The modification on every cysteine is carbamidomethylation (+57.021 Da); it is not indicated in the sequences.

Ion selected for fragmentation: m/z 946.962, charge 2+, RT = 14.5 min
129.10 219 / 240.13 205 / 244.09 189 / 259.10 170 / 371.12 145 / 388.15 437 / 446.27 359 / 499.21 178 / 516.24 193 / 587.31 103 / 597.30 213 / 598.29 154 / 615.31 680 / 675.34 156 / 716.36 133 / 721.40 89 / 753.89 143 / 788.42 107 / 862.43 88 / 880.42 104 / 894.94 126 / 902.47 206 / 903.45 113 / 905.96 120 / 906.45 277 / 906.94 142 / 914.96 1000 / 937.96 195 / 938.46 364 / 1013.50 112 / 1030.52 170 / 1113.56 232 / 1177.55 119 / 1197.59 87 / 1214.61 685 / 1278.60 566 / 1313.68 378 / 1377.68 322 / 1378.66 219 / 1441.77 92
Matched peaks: 244.09 [int(NE)], 259.10 [b3], 371.12 [b4-NH3], 388.15 [b4], 446.27 [y4], 499.21 [b5-NH3], 516.24 [b5], 587.31 [a6], 597.30 [b6-H2O], 598.29 [b6-NH3], 615.31 [b6], 675.34 [y6], 716.36 [b7], 788.42 [y7], 894.94 [y16-NH3^2], 902.47 [y8], 903.45 [y16^2], 914.96 [precursor-CH4SO^2], 937.96 [precursor-H2O^2], 938.46 [precursor-NH3^2], 1013.50 [y9-NH3], 1030.52 [y9], 1113.56 [y10-CH4SO], 1177.55 [y10], 1214.61 [y11-CH4SO], 1278.60 [y11], 1313.68 [y12-CH4SO], 1377.68 [y12], 1441.77 [y13-CH4SO]
Ranking:
1. SGNEKVTM[Oxidation]QNLNDRLAS | high, 99%
Chemical formula: C75H129N25O30S
Calculated monoisotopic mass: 1891.9058 Da
Explained intensity: 82%
Measured neutral mass: 1891.909 Da
Cleavage: one end was not made by the enzyme
Residues whose order the peaks leave open: G2-N3, N12-D13, R14-S17

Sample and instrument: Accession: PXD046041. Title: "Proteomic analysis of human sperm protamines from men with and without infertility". Sample organism: Homo sapiens. Hypotonic sperm lysis, reduction/alkylation, HCl acid extraction and TCA precipitation of protamines; SDS-PAGE protamine 1/2 bands digested with trypsin, chymotrypsin or elastase; nanoLC C18 30 min gradient, Orbitrap Fusion Lumos data-dependent MS/MS. Sample details: material: sperm; extract: acid-extracted protamines, gel bands of protamine 1 and 2. The peptides result from digestion with chymotrypsin. Instrument | Orbitrap Fusion Lumos.